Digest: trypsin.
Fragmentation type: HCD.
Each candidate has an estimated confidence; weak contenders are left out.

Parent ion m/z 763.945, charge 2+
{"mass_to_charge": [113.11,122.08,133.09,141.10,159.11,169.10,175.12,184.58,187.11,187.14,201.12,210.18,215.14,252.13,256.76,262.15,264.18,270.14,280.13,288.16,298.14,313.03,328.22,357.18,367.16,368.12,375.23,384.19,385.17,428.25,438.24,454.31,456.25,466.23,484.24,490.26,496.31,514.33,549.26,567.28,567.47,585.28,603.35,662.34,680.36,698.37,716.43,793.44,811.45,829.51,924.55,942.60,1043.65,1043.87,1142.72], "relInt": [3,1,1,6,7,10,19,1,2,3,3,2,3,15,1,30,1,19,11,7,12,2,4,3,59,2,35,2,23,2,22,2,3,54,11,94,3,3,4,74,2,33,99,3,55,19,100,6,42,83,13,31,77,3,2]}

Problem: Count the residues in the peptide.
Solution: Length: 14 residues.

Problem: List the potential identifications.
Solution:
  (pyro)-QSVSVTLLILDISR (confident, 99%)

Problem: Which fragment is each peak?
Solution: y6 (716.43) | y5 (603.35) | y4 (490.26) | y7 (829.51) | y9 (1043.65) | b6-H2O (567.28) | b4-H2O (367.16) | b7-H2O (680.36) | b5-H2O (466.23) | b8 (811.45) | y3 (375.23) | b6 (585.28) | y8 (942.60) | y2 (262.15) | b4 (385.17) | b7 (698.37) | y1 (175.12) | a3 (270.14) | b9 (924.55) | b3 (298.14) | b5 (484.24) | b3-H2O (280.13) | int SV-H2O (169.10) | int SV-CO (159.11) | int SVT (288.16) | b8-H2O (793.44) | int TLL (328.22) | a4 (357.18) | a5 (456.25) | int TL-CO (187.14) | int VT (201.12) | int TL (215.14) | y10 (1142.72) | int SV (187.11)

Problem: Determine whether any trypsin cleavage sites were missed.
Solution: None were missed.

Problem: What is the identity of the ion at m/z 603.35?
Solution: m/z 603.35 corresponds to y5, i.e. the last 5 residues (LDISR), charge 1+.

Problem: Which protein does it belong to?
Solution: Protein GPR107 (GPR107, Q5VW38), residues 114 to 127.